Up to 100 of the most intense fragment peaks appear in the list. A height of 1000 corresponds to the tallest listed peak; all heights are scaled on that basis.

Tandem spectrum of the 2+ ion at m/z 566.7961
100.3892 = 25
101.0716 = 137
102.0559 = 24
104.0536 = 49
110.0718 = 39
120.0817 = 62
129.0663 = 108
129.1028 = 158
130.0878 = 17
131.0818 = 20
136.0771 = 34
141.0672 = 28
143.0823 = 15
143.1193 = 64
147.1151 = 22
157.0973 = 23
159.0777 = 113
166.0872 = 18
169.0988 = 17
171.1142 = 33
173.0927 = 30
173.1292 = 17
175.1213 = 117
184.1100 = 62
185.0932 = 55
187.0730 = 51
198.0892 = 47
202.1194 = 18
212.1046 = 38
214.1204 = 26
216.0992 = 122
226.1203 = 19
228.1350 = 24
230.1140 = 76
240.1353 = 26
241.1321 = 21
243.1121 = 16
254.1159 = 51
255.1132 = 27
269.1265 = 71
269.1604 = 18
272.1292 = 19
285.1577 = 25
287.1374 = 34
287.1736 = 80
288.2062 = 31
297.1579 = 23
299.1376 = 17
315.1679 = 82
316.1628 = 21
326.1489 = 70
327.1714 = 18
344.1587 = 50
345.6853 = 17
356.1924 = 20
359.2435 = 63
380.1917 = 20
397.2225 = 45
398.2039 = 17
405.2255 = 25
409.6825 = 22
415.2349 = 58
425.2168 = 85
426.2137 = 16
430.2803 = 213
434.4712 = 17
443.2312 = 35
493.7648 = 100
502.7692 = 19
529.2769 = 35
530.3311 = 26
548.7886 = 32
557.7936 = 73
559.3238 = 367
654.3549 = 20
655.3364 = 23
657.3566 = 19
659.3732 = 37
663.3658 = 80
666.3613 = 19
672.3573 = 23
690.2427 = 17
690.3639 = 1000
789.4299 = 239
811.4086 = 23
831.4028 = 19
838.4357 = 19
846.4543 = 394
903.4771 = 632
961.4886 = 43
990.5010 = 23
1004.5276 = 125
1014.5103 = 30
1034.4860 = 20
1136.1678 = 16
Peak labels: 690.36 -> y6+; 903.48 -> y9+; 846.45 -> y8+; 559.32 -> y5+; 789.43 -> y7+; 430.28 -> y4+; 129.10 -> GV-CO internal; 101.07 -> a2+; 1004.53 -> y10+; 216.10 -> TGG internal; 175.12 -> y1+; 159.08 -> TG internal; 129.07 -> b2+; 493.76 -> y10-H2O++; 425.22 -> b6-H2O+; 315.17 -> TGGV internal; 230.11 -> b3+; 557.79 -> p-H2O++; 269.13 -> b4-H2O+; 326.15 -> b5-H2O+; 359.24 -> y3+; 415.23 -> a6+; 344.16 -> b5+; 104.05 -> Imm-M; 198.09 -> TGG-H2O internal; 212.10 -> b3-H2O+; 443.23 -> b6+; 529.28 -> y11-H2O++; 287.14 -> b4+; 288.21 -> y2+; 173.09 -> AT internal; 141.07 -> TG-H2O internal; 214.12 -> GGV internal; 102.06 -> Imm-E; 157.10 -> GV internal; 672.36 -> y6-H2O+; 316.16 -> a5+; 131.08 -> TG-CO internal; 502.77 -> y10++; 202.12 -> a3+; 345.69 -> y6++; 143.08 -> AA internal
Top candidate: GATGGVMEAALR
Probability: 0.99
Other candidates: none close
Modifications: none; Elemental formula: C46H81N15O16S; Precursor error: +6.2 ppm; Cleavages seen: 10 of 11; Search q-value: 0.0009; Specificity: one end was not made by the enzyme

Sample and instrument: The analysed material came from Desulfofundulus sp. TPOSR. Experimental condition: strain: TPOSR (DSM 110707); genome: GCF_011393055.1; material: cells; treatment: methanol (20 mM) as electron donor; time: mid-exponential phase. Proteins were digested with trypsin. Spectra from Orbitrap Exploris 480, fragmentation method HCD.